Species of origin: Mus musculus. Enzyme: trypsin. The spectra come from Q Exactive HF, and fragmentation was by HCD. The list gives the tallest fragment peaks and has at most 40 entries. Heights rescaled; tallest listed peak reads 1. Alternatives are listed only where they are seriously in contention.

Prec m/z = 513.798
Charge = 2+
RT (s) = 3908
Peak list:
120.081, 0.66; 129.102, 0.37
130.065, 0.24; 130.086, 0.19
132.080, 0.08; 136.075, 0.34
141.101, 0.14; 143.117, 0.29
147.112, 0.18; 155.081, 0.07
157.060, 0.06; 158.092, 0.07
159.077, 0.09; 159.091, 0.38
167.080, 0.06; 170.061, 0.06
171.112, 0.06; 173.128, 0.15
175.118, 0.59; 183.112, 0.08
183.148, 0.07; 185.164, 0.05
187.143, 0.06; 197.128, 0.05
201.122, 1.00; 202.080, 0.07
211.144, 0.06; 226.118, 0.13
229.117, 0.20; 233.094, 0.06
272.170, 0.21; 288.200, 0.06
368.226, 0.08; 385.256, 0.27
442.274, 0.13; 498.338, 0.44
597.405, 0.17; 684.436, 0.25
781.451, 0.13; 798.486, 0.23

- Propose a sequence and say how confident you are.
  DLNSVLPLR (99%)

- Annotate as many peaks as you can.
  {"201.122": "a2", "175.118": "y1", "498.338": "y4", "385.256": "y3", "684.436": "y6", "798.486": "y7", "229.117": "b2", "597.405": "y5", "781.451": "y7-NH3", "368.226": "y3-NH3", "158.092": "y1-NH3", "202.080": "NS internal", "183.148": "LP-CO internal", "211.144": "LP internal", "288.200": "y2"}

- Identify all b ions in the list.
  b2.

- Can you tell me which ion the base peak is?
  Identity of m/z 201.122: a2 - the first 2 residues (DL), charge 1+, minus CO.

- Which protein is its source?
  Poly(A) RNA polymerase GLD2 (Tent2, Q91YI6), residues 470 to 478.

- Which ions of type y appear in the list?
  y1, y2, y3, y4, y5, y6 and y7.